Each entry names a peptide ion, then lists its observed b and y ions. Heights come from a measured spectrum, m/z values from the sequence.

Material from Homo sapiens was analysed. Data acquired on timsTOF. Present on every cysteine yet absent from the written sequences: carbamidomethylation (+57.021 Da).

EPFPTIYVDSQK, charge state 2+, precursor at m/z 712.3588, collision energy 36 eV
(227.103,25) = b2
(374.171,10) = b3
(477.230,59) = y4
(576.299,47) = y5
(685.356,22) = b6
(739.362,100) = y6
(852.446,66) = y7
(947.487,10) = b8
(953.494,13) = y8
(1050.547,59) = y9
(1197.615,12) = y10

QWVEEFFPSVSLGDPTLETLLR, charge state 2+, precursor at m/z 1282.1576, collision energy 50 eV
(543.256,92) = b4
(672.299,100) = b5
(744.461,61) = y6
(819.367,55) = b6
(942.562,44) = y8
(966.436,65) = b7
(1057.589,54) = y9
(1114.610,33) = y10
(1227.694,66) = y11
(1249.589,46) = b10
(1314.726,56) = y12
(1597.880,48) = y15

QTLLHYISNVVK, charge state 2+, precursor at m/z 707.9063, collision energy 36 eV
(230.114,42) = b2
(246.181,59) = y2
(343.198,34) = b3
(345.250,53) = y3
(546.325,24) = y5
(593.341,55) = b5
(659.409,29) = y6
(756.404,26) = b6
(822.472,100) = y7
(956.520,53) = b8
(959.531,41) = y8
(1070.563,37) = b9
(1072.615,77) = y9
(1169.631,39) = b10
(1185.699,30) = y10
(1286.747,37) = y11

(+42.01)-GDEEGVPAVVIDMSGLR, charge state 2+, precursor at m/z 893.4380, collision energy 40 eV
(344.109,31) = b3
(345.224,28) = y3
(432.257,49) = y4
(473.151,24) = b4
(530.173,100) = b5
(563.297,16) = y5
(629.241,85) = b6
(678.324,65) = y6
(726.294,11) = b7
(791.408,24) = y7
(797.331,37) = b8
(890.476,37) = y8
(896.400,34) = b9
(989.545,24) = y9
(995.468,33) = b10
(1060.582,33) = y10
(1108.552,11) = b11
(1157.635,88) = y11
(1256.703,24) = y12
(1313.725,22) = y13
(1442.767,13) = y14

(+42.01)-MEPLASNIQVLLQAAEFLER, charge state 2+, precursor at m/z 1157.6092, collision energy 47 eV
(513.238,63) = b4
(898.434,41) = b8
(1026.492,73) = b9
(1076.573,100) = y9
(1125.561,32) = b10
(1189.658,73) = y10
(1238.645,48) = b11
(1288.726,37) = y11

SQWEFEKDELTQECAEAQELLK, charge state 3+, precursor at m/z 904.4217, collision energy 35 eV
(502.324,37) = y4
(531.268,90) = y9++
(659.819,100) = y11++
(678.288,66) = b5
(701.419,60) = y6
(710.343,73) = y12++
(830.462,33) = y7
(901.499,55) = y8
(935.426,20) = b7
(941.402,54) = b15++
(1005.923,30) = b16++
(1050.453,36) = b8
(1105.471,50) = b18++
(1179.495,27) = b9
(1190.572,35) = y10
(1226.534,29) = b20++
(1248.584,32) = y20++
(1283.076,38) = b21++
(1292.579,30) = b10
(1318.631,68) = y11
(1393.627,29) = b11
(1419.678,36) = y12

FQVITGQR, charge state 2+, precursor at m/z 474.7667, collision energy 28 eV
(276.134,40) = b2
(303.178,47) = y2
(360.199,66) = y3
(461.247,88) = y4
(574.331,58) = y5
(646.356,52) = b6
(673.399,100) = y6
(801.458,58) = y7

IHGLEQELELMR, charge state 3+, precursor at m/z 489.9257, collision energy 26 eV
(308.172,78) = b3
(339.682,100) = b6++
(419.243,45) = y3
(421.256,70) = b4
(459.739,65) = y7++
(548.286,51) = y4
(550.298,47) = b5
(609.313,67) = y10++
(661.370,61) = y5
(678.357,23) = b6
(790.413,40) = y6
(807.400,62) = b7

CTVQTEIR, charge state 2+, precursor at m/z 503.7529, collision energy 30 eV
(262.086,20) = b2
(288.203,19) = y2
(361.154,10) = b3
(417.246,28) = y3
(489.213,8) = b4
(518.293,49) = y4
(590.260,5) = b5
(646.352,100) = y5
(719.303,19) = b6
(745.420,87) = y6
(846.468,55) = y7